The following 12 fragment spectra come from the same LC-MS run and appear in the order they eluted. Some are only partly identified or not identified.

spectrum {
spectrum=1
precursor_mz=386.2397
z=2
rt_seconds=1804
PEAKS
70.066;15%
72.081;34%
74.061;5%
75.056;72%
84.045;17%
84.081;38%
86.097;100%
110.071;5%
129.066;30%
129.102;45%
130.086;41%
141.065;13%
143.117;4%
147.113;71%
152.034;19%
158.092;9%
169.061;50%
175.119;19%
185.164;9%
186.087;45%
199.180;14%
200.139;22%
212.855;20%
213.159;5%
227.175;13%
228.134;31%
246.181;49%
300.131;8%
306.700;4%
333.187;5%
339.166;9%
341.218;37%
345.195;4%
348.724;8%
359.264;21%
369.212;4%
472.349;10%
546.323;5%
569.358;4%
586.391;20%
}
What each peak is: 147.113: y1 +K | 246.181: y2 +V | 359.264: y3 +L | 472.349: y4 +L | 586.391: y5 +N | 186.087: b2 +GQ | 300.131: b3 +N | 129.102: y1-H2O | 130.086: y1-NH3 | 169.061: b2-NH3 | 158.092: a2 | 185.164: int(LV-CO) | 199.180: int(LL-CO) | 200.139: int(NL-CO) | 213.159: int(LV) | 227.175: int(LL) | 228.134: int(NL) | 341.218: int(NLL) | 72.081: Imm-V | 84.045: Imm-Q-NH3 | 84.081: Imm-K-NH3 | 86.097: Imm-L/I
Interpretation: GQNLLVK (prob. 85%)
Neutral mass: 770.465 Da
Residues the ladder does not order: G1-Q2

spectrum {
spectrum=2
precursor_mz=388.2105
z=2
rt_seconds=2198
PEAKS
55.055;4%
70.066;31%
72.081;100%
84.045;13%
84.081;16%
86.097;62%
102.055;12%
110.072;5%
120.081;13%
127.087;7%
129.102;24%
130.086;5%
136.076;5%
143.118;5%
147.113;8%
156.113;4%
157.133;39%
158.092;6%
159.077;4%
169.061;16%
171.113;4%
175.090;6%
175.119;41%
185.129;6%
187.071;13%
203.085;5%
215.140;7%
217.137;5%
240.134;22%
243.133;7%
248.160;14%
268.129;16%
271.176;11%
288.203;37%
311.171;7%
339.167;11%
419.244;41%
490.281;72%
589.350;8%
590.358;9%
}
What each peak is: 175.119: y1 +R | 288.203: y2 +L | 419.244: y3 +M | 490.281: y4 +A | 589.350: y5 +V | 187.071: b2 +EG | 158.092: y1-NH3 | 271.176: y2-NH3 | 169.061: b2-H2O | 268.129: b3-H2O | 339.167: b4-H2O | 102.055: a1 | 159.077: a2 | 143.118: int(VA-CO) | 171.113: int(VA) | 175.090: int(AM-CO) | 203.085: int(AM) | 72.081: Imm-V | 84.045: Imm-E-H2O | 86.097: Imm-L/I
Interpretation: EGVAMLR (prob. 90%)
Neutral mass: 774.406 Da
Residues the ladder does not order: E1-G2

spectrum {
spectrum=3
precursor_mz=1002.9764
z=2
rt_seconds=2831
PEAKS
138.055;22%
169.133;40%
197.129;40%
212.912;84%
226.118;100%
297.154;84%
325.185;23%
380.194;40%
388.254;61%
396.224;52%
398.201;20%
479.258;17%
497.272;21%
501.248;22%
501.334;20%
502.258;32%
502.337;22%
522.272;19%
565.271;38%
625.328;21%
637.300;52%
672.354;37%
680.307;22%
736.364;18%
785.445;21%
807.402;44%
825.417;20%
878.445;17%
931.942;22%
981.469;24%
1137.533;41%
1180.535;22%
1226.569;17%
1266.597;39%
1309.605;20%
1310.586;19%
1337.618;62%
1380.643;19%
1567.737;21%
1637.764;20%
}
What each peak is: no assignments
Interpretation: no confident match
Neutral mass: 2003.938 Da

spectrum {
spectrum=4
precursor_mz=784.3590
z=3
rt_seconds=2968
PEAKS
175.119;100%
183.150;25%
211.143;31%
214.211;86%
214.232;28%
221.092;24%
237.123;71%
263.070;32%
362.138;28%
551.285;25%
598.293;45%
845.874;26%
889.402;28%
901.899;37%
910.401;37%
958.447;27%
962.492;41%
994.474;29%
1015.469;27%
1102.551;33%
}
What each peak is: no assignments
Interpretation: unassigned
Neutral mass: 2350.055 Da

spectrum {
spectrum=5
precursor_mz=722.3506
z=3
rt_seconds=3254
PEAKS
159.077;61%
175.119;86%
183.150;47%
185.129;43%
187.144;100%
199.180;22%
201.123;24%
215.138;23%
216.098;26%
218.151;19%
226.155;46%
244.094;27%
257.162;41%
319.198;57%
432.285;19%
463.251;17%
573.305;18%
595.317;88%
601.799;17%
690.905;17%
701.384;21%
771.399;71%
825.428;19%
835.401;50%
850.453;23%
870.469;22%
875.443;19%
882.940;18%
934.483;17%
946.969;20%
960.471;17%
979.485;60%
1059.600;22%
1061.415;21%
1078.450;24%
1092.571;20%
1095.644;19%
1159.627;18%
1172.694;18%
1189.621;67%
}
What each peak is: 218.151: y2 +AK | 319.198: y3 +T | 432.285: y4 +L | 701.384: y12++ | 825.428: y14++ +TM[+15.9949] | 946.969: y16++ +EN | 159.077: b2 +SA | 201.123: y2-NH3
Interpretation: SANENTM[+15.9949]EELEREAILTAK (prob. 90%)
Neutral mass: 2164.030 Da
Residues the ladder does not order: S1-A2, E4-N5, T6-M7, E8-I15, A18-K19

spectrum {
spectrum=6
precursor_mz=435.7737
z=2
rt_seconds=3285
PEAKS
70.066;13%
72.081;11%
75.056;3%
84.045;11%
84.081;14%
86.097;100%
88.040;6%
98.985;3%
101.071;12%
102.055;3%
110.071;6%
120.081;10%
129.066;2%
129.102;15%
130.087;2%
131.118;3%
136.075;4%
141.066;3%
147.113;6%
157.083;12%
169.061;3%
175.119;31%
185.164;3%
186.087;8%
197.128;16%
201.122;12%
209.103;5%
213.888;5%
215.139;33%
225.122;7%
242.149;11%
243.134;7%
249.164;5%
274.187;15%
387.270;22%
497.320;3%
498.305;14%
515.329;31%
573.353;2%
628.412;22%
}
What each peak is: 175.119: y1 +R | 274.187: y2 +V | 387.270: y3 +I | 515.329: y4 +Q | 628.412: y5 +L | 243.134: b2 +EL | 497.320: y4-H2O | 498.305: y4-NH3 | 225.122: b2-H2O | 102.055: a1 | 215.139: a2 | 242.149: int(LQ) | 72.081: Imm-V | 84.045: Imm-E-H2O | 86.097: Imm-L/I | 101.071: Imm-Q
Interpretation: ELLQIVR (prob. 90%)
Neutral mass: 869.533 Da
Residues the ladder does not order: E1-L2

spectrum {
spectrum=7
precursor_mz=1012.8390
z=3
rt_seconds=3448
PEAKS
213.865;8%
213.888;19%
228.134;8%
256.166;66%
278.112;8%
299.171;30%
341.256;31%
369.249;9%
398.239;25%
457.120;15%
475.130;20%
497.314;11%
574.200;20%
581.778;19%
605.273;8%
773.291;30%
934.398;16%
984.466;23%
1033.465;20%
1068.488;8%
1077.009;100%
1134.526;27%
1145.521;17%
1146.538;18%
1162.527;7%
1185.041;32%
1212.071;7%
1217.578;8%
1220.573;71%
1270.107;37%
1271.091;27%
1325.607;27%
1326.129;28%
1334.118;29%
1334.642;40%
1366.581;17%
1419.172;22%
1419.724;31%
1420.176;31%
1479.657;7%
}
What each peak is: no assignments
Interpretation: no confident match
Neutral mass: 3035.495 Da

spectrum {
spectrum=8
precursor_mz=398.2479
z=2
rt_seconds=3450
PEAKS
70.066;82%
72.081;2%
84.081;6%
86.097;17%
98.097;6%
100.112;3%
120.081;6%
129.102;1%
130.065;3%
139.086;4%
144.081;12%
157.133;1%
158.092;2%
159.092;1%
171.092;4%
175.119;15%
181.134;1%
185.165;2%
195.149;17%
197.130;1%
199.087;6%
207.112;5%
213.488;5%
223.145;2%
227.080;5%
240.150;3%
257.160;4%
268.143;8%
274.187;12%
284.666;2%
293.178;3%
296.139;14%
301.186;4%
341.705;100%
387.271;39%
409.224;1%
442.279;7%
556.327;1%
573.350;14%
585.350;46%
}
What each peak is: no assignments
Interpretation: no peptide assigned
Neutral mass: 794.481 Da

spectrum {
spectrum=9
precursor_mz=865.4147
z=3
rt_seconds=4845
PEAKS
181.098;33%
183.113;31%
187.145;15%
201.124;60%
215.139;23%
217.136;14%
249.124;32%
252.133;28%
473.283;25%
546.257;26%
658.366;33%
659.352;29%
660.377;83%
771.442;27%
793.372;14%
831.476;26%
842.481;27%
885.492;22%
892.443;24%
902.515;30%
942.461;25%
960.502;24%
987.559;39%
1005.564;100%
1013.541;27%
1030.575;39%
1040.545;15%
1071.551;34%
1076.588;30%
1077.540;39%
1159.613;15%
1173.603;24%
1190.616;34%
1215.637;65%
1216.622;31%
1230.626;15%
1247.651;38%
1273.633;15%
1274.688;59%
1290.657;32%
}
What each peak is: no assignments
Interpretation: no reliable match
Neutral mass: 2593.222 Da

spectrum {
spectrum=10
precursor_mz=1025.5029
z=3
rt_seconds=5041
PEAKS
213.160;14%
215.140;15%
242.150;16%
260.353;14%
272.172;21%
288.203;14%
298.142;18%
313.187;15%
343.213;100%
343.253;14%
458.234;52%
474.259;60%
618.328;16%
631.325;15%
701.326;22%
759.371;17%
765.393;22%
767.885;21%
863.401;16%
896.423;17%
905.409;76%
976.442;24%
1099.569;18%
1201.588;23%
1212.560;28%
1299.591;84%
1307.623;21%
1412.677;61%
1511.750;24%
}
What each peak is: no assignments
Interpretation: not identified
Neutral mass: 3073.487 Da

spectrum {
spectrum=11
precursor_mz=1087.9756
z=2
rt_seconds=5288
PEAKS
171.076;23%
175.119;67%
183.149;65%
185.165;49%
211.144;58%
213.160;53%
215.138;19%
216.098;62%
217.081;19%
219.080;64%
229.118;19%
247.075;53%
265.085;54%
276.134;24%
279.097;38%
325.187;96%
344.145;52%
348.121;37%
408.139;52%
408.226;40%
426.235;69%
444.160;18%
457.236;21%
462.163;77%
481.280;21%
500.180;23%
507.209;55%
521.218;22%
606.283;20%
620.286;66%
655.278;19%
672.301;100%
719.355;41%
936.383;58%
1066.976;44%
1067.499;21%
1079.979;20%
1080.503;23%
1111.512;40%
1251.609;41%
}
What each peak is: 265.085: y2 +MD | 936.383: y8 | 213.160: b2 +LV | 620.286: b5 +YDE | 719.355: b6 +V | 1111.512: b9 +MNF | 247.075: y2-H2O | 185.165: a2 | 325.187: int(PIN) | 344.145: int(DEV) | 348.121: int(TMD) | 408.139: int(YDE) | 426.235: int(PINT) | 462.163: int(NTMD) | 507.209: int(VYDE) | 521.218: int(MNFQ) | 672.301: int(PINTMD)
Interpretation: LVYDEVMNFQPINTMDMD (prob. 90%)
Neutral mass: 2173.937 Da
Residues the ladder does not order: L1-V2, Y3-E5, M7-F9, P11-D16, M17-D18

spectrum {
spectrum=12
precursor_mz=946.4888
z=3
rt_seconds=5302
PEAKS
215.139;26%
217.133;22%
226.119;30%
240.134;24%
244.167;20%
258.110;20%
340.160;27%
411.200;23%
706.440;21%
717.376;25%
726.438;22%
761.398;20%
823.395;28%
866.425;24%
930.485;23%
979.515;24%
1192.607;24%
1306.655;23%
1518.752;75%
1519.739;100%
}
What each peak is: no assignments
Interpretation: not identified
Neutral mass: 2836.445 Da

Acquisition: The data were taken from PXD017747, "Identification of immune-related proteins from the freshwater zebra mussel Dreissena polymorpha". Organism of origin: Dreissena polymorpha. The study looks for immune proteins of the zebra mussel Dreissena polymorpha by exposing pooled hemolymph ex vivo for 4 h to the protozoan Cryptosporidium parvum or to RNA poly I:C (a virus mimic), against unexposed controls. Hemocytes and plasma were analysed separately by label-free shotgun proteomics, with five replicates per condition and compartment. Protease used: trypsin. Run on Q Exactive HF.